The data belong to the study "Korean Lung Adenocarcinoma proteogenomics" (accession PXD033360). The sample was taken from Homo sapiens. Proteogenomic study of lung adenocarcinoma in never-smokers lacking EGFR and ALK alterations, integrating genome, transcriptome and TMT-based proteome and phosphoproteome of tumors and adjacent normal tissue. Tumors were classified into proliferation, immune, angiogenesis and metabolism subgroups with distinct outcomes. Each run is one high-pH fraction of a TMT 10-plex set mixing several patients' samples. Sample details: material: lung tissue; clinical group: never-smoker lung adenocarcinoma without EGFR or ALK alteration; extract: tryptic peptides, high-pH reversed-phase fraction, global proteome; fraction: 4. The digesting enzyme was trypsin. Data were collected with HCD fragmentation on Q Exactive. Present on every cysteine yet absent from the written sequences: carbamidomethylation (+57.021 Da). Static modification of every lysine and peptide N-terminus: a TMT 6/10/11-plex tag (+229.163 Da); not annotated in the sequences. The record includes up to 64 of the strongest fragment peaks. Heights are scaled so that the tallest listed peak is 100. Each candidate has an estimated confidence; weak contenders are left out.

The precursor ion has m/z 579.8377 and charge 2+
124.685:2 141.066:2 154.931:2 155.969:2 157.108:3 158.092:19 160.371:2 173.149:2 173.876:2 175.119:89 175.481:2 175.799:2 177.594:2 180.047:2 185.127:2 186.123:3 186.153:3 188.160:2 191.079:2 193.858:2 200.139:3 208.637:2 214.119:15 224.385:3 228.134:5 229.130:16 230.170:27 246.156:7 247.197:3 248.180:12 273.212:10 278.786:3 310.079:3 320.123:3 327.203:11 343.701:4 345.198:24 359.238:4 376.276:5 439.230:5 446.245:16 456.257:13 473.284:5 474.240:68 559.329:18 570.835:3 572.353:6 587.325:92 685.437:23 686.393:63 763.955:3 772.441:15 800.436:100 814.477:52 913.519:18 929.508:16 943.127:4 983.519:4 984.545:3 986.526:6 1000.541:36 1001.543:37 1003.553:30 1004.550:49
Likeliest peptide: DEIVNIAR
Confidence in the match: 0.99
Lower-ranked matches: nothing close
Error: +0.1 ppm
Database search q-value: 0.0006
Protein: Large ribosomal subunit protein uL11 (RPL12, P30050)
Termini: one end was not made by the enzyme
Stretches of unproven order: none
Assignments: 157.108 y1-H2O+, 158.092 y1-NH3+, 175.119 y1+, 185.127 int(IA), 186.123 int(VN-CO), 200.139 int(NI-CO), 214.119 int(VN), 228.134 int(NI), 229.130 y2-NH3+, 230.170 intact tag, 246.156 y2+, 327.203 int(IVN), 345.198 b1+, 359.238 y3+, 446.245 a2+, 456.257 y4-NH3+, 473.284 y4+, 474.240 b2+, 559.329 a3+, 570.835 precursor-H2O++, 572.353 y5+, 587.325 b3+, 685.437 y6+, 686.393 b4+, 772.441 a5+, 800.436 b5+, 814.477 y7+, 913.519 b6+